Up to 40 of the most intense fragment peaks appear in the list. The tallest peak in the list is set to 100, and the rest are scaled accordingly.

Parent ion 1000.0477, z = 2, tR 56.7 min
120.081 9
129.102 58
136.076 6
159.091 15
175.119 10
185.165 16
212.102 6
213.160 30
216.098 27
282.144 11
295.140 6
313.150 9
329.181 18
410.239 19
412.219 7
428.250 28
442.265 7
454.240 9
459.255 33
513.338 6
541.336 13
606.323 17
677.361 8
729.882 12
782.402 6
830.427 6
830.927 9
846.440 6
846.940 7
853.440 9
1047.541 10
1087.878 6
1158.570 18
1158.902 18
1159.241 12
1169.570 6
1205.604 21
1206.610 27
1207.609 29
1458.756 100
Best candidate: VISQIPSQVQELAFPGSAK [0.90]
Modifications: none | Elemental formula: C90H147N23O28 | Monoisotopic mass: 1998.0786 Da | Matched intensity: 65% | Cleavages seen: 7 of 18 | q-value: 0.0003 | Measured neutral mass: 1998.081 Da | Termini: one end was not made by the enzyme | Residues whose order the peaks leave open: V1-I2, S3-Q4, P6-V9, Q10-L12, P15-K19
Marked peaks:
imm F	120.08
y(1)-H2O	129.10
a(2)	185.17
b(2)	213.16
internal SQ	216.10
internal PSQ-H2O	295.14
internal PSQ	313.15
internal ISQ	329.18
b(4)-H2O	410.24
internal PSQV	412.22
b(4)	428.25
internal ISQI	442.27
y(5)	459.26
a(5)	513.34
b(5)	541.34
y(6)	606.32
y(7)	677.36
y(14) 2+	729.88
y(10)	1047.54
y(14)	1458.76

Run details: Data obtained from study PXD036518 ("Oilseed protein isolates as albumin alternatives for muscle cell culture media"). Conditions of this sample: organism: Glycine max; material: soybean protein isolate; extract: alkaline extraction, acid precipitation, soluble at pH 7.2, ultrafiltration 3 kDa. For digestion, trypsin was used. The instrument in this experiment was Orbitrap Exploris 480; ions were fragmented by HCD.